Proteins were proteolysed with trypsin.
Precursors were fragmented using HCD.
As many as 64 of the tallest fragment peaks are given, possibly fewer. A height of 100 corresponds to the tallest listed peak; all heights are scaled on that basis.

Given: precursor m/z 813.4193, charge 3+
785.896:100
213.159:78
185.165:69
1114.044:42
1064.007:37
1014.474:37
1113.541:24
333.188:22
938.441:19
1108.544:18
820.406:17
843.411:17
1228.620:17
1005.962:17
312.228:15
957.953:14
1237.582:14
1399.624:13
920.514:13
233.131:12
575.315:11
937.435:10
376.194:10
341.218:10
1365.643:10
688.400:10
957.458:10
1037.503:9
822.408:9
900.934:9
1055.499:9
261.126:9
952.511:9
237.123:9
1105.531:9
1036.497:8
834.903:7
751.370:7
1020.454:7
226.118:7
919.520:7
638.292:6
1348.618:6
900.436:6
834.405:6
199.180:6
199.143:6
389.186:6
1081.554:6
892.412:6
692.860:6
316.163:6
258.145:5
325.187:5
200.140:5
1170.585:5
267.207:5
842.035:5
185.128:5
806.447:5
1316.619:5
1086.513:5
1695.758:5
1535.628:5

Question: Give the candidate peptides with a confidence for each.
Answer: VLVVNNNN[Deamidated]GERFETYIIEGTR
Confidence: 90%
Could also be: none

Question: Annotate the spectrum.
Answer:
185.165,a2
199.143,VV internal
213.159,b2
312.228,b3
316.163,y3-17
333.188,y3
575.315,y5
688.400,y6
692.860,y11^2
785.896,y13^2
834.405,y14-18^2
834.903,y14-17^2
843.411,y14^2
900.436,y15^2
900.934,y15^2+i
952.511,y8
957.458,y16^2
957.953,y16^2+i
1005.962,y17-17^2
1014.474,y17^2
1036.497,b10-18
1037.503,b10-18+i
1055.499,y18-17^2
1064.007,y18^2
1081.554,y9
1113.541,y19^2
1114.044,y19^2+i
1228.620,y10

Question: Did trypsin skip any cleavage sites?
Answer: 1: after R11.

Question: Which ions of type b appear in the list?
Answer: b2 and b3.

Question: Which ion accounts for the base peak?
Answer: It is y13^2 at m/z 785.896: the last 13 residues (GERFETYIIEGTR), charge 2+.